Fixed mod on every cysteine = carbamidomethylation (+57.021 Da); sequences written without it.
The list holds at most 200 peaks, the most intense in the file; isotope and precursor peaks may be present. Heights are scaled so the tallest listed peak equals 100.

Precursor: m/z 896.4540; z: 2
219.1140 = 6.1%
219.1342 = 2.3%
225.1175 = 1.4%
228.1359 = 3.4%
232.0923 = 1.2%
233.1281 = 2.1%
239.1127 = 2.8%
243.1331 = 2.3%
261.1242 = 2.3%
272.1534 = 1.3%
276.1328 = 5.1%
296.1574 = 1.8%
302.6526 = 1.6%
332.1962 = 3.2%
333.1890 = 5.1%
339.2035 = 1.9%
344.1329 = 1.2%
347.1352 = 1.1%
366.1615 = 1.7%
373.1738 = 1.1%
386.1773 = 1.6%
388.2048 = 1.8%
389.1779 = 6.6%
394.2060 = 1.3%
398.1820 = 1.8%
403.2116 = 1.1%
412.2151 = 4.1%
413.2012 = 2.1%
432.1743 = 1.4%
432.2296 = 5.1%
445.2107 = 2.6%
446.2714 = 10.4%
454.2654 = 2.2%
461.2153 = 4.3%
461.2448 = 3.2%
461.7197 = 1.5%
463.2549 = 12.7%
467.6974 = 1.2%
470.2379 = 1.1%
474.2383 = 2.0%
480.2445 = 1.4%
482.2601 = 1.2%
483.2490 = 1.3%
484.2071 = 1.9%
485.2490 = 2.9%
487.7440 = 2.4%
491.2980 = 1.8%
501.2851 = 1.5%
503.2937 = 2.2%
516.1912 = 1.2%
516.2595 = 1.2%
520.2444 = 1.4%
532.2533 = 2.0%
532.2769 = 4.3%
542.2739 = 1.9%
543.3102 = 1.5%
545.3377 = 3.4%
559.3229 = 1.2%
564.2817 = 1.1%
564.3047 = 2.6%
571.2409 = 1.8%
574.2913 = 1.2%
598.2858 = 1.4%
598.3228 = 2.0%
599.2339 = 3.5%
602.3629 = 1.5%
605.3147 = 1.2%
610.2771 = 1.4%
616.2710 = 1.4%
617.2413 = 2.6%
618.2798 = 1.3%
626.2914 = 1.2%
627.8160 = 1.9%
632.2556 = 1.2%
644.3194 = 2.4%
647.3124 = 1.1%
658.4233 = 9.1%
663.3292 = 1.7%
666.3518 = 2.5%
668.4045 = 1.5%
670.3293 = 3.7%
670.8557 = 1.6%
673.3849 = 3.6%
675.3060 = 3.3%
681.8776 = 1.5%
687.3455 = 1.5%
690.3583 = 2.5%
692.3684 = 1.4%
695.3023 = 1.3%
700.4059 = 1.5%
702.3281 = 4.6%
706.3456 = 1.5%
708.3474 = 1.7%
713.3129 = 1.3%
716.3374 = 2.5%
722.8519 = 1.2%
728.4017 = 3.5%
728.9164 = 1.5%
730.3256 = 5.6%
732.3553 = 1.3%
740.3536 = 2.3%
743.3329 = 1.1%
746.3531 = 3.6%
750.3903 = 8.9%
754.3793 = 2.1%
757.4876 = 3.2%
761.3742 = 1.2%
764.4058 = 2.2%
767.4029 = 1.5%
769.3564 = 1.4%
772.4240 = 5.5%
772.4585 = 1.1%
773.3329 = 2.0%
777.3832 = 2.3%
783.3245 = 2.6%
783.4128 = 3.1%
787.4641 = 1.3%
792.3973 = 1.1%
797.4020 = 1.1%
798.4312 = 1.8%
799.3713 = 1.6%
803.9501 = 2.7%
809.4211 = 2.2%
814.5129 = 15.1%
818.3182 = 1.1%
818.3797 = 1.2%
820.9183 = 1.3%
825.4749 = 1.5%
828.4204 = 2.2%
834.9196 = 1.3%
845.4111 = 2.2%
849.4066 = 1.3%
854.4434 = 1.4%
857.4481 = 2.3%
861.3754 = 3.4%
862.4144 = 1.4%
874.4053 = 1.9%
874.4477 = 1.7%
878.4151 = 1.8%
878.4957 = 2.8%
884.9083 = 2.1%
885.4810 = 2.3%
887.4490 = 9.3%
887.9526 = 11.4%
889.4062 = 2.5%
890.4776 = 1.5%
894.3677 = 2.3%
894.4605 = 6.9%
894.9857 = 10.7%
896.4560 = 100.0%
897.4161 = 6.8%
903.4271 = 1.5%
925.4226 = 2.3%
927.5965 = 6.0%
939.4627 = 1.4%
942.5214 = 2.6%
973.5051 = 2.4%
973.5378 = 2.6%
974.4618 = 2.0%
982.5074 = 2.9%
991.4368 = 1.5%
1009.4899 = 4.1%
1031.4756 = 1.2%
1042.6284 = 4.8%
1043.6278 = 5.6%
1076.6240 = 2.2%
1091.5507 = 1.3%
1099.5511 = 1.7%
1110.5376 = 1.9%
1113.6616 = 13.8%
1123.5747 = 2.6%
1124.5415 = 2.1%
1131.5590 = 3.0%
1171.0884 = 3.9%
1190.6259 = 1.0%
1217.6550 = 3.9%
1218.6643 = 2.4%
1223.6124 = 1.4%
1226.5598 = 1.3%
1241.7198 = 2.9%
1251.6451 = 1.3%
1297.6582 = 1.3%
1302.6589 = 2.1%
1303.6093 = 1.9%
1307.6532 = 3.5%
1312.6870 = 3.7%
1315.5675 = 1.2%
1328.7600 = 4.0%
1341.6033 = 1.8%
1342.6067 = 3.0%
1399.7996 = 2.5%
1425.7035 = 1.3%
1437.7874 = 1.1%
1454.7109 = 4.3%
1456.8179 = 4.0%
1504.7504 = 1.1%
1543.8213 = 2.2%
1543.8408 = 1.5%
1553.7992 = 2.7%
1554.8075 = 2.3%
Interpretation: HTVFGQIAEGFDTLTR [90%]
Theoretical neutral mass: 1790.8951 Da
Mass error: -0.9 ppm
Share of listed intensity explained: 26%
Cleavages seen: 9 of 15
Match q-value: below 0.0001
Observed mass: 1790.893 Da
Order not fixed by the main ion series: H1-T2, G10-T13, L14-R16
Annotated peaks: 239.11 is b2+, 461.22 is y8-NH3++, 461.72 is y8-NH3++ 13C, 483.25 is b9-H2O++, 485.25 is b4+, 542.27 is b5+, 670.33 is b6+, 702.33 is b13++, 783.41 is b7+, 809.42 is y7+, 854.44 is b8+, 887.45 is precursor-H2O++, 887.95 is precursor-H2O++ 13C, 896.46 is precursor++, 1009.49 is y9+, 1307.65 is y12+, 1454.71 is y13+, 1553.80 is y14+, 1554.81 is y14+ 13C

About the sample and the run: Species: Arabidopsis thaliana. Recorded for this sample: extract: IgG bead affinity purification, in-gel tryptic digest. Proteolytic enzyme: trypsin. The mass spectrometer was maXis.